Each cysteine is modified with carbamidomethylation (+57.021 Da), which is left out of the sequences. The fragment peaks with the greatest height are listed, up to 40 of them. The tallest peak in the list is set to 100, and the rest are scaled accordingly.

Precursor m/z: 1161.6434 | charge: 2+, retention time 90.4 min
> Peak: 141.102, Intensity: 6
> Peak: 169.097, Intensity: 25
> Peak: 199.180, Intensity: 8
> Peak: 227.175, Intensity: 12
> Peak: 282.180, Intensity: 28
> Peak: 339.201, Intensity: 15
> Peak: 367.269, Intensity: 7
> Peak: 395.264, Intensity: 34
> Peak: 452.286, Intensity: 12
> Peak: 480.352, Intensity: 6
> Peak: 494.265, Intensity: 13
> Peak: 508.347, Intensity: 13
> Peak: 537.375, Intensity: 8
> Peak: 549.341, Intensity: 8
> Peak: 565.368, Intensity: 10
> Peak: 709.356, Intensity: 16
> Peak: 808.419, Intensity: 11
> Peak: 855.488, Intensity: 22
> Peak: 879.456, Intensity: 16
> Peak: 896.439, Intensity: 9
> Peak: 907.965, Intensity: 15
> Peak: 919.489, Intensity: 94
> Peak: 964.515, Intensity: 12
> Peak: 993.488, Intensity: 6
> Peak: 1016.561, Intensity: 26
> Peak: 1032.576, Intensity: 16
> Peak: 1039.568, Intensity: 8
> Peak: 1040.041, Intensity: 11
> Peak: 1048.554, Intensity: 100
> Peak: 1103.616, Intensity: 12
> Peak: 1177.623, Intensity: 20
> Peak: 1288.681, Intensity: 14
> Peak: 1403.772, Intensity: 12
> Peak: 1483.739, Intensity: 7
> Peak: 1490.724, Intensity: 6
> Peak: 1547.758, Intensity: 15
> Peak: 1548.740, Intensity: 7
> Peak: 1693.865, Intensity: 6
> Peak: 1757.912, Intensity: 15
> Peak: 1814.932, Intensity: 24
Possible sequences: {"LLPALGPLGSDGQALPLSQSM[Oxidation]LK": "very strong"}
PTMs: oxidation on M21; Explained intensity: 88%; Bonds covered: 12 of 22; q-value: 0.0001; From protein: non-specific serine/threonine protein kinase (AXG93_2587s1380, A0A176WSA1); Protein positions: 77-99; Observed mass: 2321.272 Da
Fragment ions:
> Peak: 141.102, Intensity: 6 (int. PA-28)
> Peak: 169.097, Intensity: 25 (int. PA)
> Peak: 199.180, Intensity: 8 (a2)
> Peak: 227.175, Intensity: 12 (b2)
> Peak: 282.180, Intensity: 28 (int. LPA)
> Peak: 339.201, Intensity: 15 (int. PALG)
> Peak: 367.269, Intensity: 7 (a4)
> Peak: 395.264, Intensity: 34 (b4)
> Peak: 452.286, Intensity: 12 (unassigned)
> Peak: 480.352, Intensity: 6 (a5)
> Peak: 494.265, Intensity: 13 (y4)
> Peak: 508.347, Intensity: 13 (b5)
> Peak: 537.375, Intensity: 8 (a6)
> Peak: 549.341, Intensity: 8 (int. PALGPL)
> Peak: 565.368, Intensity: 10 (b6)
> Peak: 709.356, Intensity: 16 (y6)
> Peak: 808.419, Intensity: 11 (unassigned)
> Peak: 855.488, Intensity: 22 (y8-64)
> Peak: 879.456, Intensity: 16 (y17^2)
> Peak: 896.439, Intensity: 9 (unassigned)
> Peak: 907.965, Intensity: 15 (y18^2)
> Peak: 919.489, Intensity: 94 (y8)
> Peak: 964.515, Intensity: 12 (y19^2)
> Peak: 993.488, Intensity: 6 (unassigned)
> Peak: 1016.561, Intensity: 26 (b11-18)
> Peak: 1032.576, Intensity: 16 (y9)
> Peak: 1039.568, Intensity: 8 (unassigned)
> Peak: 1040.041, Intensity: 11 (y21-17^2)
> Peak: 1048.554, Intensity: 100 (y21^2)
> Peak: 1103.616, Intensity: 12 (y10)
> Peak: 1177.623, Intensity: 20 (unassigned)
> Peak: 1288.681, Intensity: 14 (y12)
> Peak: 1403.772, Intensity: 12 (b15)
> Peak: 1483.739, Intensity: 7 (unassigned)
> Peak: 1490.724, Intensity: 6 (y14)
> Peak: 1547.758, Intensity: 15 (y15)
> Peak: 1548.740, Intensity: 7 (unassigned)
> Peak: 1693.865, Intensity: 6 (unassigned)
> Peak: 1757.912, Intensity: 15 (y17)
> Peak: 1814.932, Intensity: 24 (y18)

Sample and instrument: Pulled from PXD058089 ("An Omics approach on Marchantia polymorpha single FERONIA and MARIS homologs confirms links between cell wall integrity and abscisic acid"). The sample was prepared from Marchantia polymorpha. Experimental condition: run type: fraction series; material: thallus with rhizoids; pooled conditions: Tak-1, Tak-2, Mpfer-1, Mpmri-1; extract: strong cation exchange fractionation; fraction: SCX fraction 7. Enzyme used for proteolysis: trypsin. MS/MS on Q Exactive Plus, fragmentation by HCD.